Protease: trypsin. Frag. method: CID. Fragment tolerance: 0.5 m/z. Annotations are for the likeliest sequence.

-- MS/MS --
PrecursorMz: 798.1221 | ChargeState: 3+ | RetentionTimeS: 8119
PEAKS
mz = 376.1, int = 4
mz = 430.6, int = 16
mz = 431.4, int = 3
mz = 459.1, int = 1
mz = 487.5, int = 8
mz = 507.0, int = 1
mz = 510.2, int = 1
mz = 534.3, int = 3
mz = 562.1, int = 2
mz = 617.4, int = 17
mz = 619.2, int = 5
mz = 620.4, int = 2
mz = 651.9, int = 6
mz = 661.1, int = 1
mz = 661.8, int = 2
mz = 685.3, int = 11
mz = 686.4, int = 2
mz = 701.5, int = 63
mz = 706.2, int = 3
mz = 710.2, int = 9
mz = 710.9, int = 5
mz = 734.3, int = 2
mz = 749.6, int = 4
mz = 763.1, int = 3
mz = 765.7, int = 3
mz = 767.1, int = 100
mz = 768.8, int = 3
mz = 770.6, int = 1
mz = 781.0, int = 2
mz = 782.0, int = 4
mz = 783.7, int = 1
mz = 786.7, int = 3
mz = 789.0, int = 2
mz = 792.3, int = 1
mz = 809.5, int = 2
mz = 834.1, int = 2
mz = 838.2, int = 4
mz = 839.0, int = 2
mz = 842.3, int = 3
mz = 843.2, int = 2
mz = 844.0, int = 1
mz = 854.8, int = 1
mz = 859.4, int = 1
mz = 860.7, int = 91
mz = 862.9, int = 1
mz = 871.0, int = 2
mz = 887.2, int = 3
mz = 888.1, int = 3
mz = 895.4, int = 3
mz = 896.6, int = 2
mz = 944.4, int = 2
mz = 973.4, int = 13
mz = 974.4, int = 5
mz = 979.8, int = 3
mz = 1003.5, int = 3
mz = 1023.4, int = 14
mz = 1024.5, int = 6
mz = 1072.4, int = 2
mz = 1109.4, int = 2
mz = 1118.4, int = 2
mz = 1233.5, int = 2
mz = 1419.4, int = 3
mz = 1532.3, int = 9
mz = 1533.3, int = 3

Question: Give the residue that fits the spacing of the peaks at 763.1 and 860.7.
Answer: The distance between the peaks is 97.6, which fits the residue mass of proline (P), 97.1.

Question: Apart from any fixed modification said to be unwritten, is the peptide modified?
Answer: Yes: a TMT 6/10/11-plex tag on the N-terminus and a TMT 6/10/11-plex tag on K20.

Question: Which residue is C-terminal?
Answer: That is lysine (K).

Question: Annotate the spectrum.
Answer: 376.1 = y1, 430.6 = y7(2+), 562.1 = y3, 617.4 = b10(2+), 619.2 = y4, 620.4 = y4 13C, 651.9 = b11-H2O(2+), 685.3 = b5 or y12(2+), 701.5 = b12-H2O(2+), 706.2 = y5, 710.2 = b12(2+), 763.1 = y6, 767.1 = b13(2+), 842.3 = y7-H2O, 843.2 = y7-H2O 13C, 860.7 = y7, 895.4 = b7, 973.4 = y8, 974.4 = y8 13C, 1023.4 = b8, 1024.5 = b8 13C, 1233.5 = b10

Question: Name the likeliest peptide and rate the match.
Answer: {"(+229.16)-SAAPEPIQPISVIPGSGGEK(+229.16)": "99%"}

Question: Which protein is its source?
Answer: TGF-beta-activated kinase 1 and MAP3K7-binding protein 3 (TAB3, Q8N5C8, Homo sapiens), residues 477 to 496 (not unique: other genes encoding it, 1).